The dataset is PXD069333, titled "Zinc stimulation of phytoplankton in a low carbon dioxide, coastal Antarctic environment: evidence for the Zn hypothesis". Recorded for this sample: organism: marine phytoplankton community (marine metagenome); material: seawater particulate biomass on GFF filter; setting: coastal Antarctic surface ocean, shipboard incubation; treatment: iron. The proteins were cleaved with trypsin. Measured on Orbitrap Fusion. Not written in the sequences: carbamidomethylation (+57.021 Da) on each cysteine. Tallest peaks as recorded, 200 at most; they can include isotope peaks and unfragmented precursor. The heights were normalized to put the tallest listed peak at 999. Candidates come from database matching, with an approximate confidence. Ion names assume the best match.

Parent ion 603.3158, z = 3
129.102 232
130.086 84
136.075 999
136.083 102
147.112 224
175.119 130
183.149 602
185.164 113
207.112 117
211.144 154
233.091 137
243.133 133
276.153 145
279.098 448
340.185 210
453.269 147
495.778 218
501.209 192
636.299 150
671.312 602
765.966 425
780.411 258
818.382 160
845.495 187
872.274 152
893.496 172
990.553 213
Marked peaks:
y1-H2O: 129.102
y1-NH3: 130.086
imm(Y): 136.075
y1: 147.112
int(PI-CO): 183.149
int(PI): 211.144
int(IE): 243.133
y2: 276.153
int(PIE): 340.185
int(PIEL): 453.269
y8^2+: 495.778
b4: 501.209
b6: 671.312
y6: 780.411
b7: 818.382
y7: 893.496
y8: 990.553
Best hit: HSEFIGFPIELYVEK
ID confidence: 99%
Lower-ranked matches: n/a
Modifications: none
Chemical formula: C87H126N18O24
Precursor error: +3.5 ppm
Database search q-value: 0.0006
Order taken from the database: H1-F4, I5-G6, E10-V13